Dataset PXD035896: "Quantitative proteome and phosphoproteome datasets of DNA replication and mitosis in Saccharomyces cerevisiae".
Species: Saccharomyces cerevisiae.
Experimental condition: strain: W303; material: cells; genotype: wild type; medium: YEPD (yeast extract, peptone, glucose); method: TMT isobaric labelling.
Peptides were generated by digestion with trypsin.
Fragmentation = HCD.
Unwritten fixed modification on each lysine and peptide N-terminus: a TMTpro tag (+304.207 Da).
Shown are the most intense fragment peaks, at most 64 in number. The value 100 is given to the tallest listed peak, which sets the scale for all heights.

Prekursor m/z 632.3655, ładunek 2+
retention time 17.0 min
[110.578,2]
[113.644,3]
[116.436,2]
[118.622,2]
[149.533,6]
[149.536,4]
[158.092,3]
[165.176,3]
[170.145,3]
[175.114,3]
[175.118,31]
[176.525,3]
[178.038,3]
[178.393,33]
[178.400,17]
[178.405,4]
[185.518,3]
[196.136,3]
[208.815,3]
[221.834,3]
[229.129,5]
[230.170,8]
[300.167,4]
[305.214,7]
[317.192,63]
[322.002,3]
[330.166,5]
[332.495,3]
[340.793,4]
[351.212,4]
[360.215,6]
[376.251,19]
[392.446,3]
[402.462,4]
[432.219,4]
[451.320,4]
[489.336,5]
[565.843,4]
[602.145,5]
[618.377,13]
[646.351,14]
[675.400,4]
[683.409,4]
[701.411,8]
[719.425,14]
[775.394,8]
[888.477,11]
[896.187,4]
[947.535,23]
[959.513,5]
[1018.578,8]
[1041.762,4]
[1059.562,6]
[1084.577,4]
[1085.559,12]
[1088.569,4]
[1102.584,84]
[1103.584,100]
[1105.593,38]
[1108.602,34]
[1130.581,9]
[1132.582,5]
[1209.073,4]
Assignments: y1 +R 175.118, y3 +AA 317.192, y4 +D 432.219, y6 +TL 646.351, y7 +E 775.394, y8 +L 888.477, b1 +A 376.251, b2 +L 489.336, b3 +E 618.377, b4 +T 719.425, b6 +LD 947.535, b7 +A 1018.578, y1-NH3 158.092, y2-NH3 229.129, y3-NH3 300.167, b4-H2O 701.411, TLD internal 330.166, intact tag 305.214
Peptide candidates:
1. ALETLDAAR [0.99]
Mods: only the fixed ones | Precursor mass error: +0.7 ppm | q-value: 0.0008 | Source protein: Heat shock protein STI1 (STI1, P15705)